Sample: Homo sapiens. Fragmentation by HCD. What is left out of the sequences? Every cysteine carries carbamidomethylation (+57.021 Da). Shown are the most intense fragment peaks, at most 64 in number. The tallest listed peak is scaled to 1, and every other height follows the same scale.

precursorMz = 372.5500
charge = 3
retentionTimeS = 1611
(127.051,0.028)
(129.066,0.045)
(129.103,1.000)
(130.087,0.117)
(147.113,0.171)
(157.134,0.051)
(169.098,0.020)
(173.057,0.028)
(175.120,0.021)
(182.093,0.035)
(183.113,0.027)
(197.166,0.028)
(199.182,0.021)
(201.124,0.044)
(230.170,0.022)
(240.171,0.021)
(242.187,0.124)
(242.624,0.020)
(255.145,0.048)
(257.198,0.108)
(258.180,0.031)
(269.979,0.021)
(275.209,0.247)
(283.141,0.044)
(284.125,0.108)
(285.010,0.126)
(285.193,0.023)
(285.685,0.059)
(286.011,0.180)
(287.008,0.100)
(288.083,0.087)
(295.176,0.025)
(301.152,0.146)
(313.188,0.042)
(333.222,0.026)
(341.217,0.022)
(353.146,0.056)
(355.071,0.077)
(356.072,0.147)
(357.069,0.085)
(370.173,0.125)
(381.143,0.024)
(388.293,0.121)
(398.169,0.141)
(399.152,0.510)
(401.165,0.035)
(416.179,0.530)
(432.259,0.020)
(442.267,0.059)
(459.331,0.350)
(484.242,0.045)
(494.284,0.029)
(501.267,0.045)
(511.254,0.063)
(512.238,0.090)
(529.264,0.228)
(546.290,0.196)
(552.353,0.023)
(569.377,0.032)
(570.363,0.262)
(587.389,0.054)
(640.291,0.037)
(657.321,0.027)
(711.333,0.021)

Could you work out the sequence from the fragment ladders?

With a charge of 3+, the precursor at m/z 372.5500 amounts to 1114.628 Da as a neutral molecule.

y series, read from the C-terminus, starting from water plus a proton (19.018):
y1 147.113: +128.095 = K
y2 275.209: +128.096 = K
y3 388.293: +113.084 = L/I
y4 459.331: +71.038 = A
y5 587.389: +128.058 = Q
Remainder from the last y ion to MH+: 528.25 = unidentified residues

b series | from N-terminus | start H+ (1.007):
b? 301.152: +300.145 = unidentified residues
b? 416.179: +115.027 = D
b? 529.264: +113.085 = L/I
b? 657.321: +128.057 = Q

These singly charged ions give only part of the sequence: <gap 300.145>DLQALKK. Each L may be isoleucine.

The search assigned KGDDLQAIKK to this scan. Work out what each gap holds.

KGD accounts for the 300.145 gap (calc. 300.143).
Whole peptide: calculated 1114.635 Da, measured 1114.628.

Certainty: very likely, 90%
Assigned peaks: 147.113 y1 | 275.209 y2 | 388.293 y3 | 459.331 y4 | 230.170 y4^2 | 587.389 y5 | 494.284 y9^2 | 301.152 b3 | 416.179 b4 | 529.264 b5 | 657.321 b6 | 129.103 y1-H2O | 130.087 y1-NH3 | 257.198 y2-H2O | 258.180 y2-NH3 | 570.363 y5-NH3 | 285.685 y5-NH3^2 | 169.098 b2-NH3 | 283.141 b3-H2O | 284.125 b3-NH3 | 398.169 b4-H2O | 399.152 b4-NH3 | 511.254 b5-H2O | 512.238 b5-NH3 | 640.291 b6-NH3 | 711.333 b7-NH3 | 501.267 a5 | 173.057 internal-GD | 242.187 internal-IK | 288.083 internal-GDD | 313.188 internal-LQA | 401.165 internal-GDDL